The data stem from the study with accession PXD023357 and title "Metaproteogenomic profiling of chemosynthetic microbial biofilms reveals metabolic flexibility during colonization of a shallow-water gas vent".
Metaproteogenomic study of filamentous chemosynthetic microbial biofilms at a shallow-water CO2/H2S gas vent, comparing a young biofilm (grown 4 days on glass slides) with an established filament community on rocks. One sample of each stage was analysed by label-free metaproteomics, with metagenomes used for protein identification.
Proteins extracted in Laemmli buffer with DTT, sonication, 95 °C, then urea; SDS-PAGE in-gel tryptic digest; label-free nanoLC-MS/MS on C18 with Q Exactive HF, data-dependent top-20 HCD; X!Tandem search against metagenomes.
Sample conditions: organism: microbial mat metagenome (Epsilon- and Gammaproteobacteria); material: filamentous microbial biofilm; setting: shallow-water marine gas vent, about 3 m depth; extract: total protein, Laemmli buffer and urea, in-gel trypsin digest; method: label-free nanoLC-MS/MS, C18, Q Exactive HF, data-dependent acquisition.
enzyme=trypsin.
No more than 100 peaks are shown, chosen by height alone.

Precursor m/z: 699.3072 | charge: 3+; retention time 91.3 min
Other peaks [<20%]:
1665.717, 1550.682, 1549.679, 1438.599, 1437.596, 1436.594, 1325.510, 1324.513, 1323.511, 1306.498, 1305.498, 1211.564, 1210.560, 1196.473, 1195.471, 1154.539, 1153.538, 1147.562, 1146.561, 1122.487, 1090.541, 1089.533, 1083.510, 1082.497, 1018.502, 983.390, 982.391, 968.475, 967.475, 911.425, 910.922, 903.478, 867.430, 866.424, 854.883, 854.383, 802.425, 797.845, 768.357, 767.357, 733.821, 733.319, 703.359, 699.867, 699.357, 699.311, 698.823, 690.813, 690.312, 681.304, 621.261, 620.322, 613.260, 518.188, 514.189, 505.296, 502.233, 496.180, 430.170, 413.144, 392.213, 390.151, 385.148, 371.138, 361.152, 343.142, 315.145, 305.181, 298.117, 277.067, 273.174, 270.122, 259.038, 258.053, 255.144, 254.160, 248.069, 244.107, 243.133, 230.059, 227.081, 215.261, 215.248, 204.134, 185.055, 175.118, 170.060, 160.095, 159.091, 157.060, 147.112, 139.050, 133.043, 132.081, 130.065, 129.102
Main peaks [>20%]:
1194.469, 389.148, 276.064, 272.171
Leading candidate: C[+57.0215]DILEPDTMQ[+0.9840]GYERDPR
ID confidence: likely
Alternative assignments: none close
Peaks accounted for:
  133.04 a1
  175.12 y1
  243.13 int(LE)
  248.07 a2
  254.16 y2-H2O
  255.14 y2-NH3
  258.05 b2-H2O
  272.17 y2
  273.17 y2 isotope
  276.06 b2
  277.07 b2 isotope
  361.15 a3
  371.14 b3-H2O
  389.15 b3
  390.15 b3 isotope
  502.23 b4
  613.26 b5-H2O
  733.32 y12++
  733.82 y12++ isotope
  797.85 y13++
  854.38 y14++
  854.88 y14++ isotope
  910.92 y15++
  911.43 y15++ isotope